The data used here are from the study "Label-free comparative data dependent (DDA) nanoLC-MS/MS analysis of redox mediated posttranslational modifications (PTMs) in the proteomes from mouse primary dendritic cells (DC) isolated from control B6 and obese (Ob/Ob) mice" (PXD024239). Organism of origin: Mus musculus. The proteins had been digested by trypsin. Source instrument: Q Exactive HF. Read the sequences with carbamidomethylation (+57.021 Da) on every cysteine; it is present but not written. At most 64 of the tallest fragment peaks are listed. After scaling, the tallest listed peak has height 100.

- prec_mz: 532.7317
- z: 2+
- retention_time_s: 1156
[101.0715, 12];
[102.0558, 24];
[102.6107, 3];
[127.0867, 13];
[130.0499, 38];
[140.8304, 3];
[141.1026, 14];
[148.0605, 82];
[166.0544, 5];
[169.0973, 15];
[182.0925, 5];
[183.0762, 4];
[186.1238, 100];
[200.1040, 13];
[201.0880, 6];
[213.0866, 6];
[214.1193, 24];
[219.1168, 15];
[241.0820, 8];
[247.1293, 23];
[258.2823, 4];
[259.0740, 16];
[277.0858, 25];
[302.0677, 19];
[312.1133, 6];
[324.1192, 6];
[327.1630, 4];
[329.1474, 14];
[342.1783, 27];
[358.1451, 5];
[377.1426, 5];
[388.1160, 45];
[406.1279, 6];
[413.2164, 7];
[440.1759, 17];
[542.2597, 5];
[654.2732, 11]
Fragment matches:
y1 +E: 148.06
y2 +V: 247.13
b2 +NV: 214.12
b3 +Q: 342.18
b4 +A: 413.22
b5 +E: 542.26
y1-H2O: 130.05
b6-NH3: 654.27
a2: 186.12
internal-AE-H2O: 183.08
internal-QA: 200.10
internal-AE: 201.09
internal-EM(+15.99)-H2O: 259.07
internal-EM(+15.99): 277.09
internal-QAE: 329.15
internal-EEM(+15.99)-H2O: 388.12
internal-EEM(+15.99): 406.13
imm Q: 101.07
imm E: 102.06
Best candidate: NVQAEEM(+15.99)VE (very high)
Calculated mass: 1063.4492 Da; Precursor error: -0.3 ppm; Intensity explained: 76%; Cleavages seen: 6 of 8; Termini: one end was not made by the enzyme